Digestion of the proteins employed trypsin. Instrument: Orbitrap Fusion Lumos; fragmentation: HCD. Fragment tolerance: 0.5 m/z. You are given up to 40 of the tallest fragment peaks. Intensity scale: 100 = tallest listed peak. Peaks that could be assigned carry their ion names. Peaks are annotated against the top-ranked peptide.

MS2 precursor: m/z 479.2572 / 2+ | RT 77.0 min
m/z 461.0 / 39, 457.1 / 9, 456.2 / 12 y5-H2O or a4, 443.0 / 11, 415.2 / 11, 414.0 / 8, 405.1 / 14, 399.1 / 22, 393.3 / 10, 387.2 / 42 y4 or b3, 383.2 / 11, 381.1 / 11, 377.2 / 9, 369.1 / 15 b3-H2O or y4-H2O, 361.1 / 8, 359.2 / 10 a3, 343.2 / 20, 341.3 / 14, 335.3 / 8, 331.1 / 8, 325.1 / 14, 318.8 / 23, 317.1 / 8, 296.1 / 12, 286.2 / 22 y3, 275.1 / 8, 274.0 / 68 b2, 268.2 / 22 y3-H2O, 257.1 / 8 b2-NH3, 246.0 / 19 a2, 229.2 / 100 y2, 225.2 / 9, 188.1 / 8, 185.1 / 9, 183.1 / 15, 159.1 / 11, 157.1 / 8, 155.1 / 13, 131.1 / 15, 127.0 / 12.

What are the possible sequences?
- LC(cam)IPSTGPL (confidence 95%)

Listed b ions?
b2.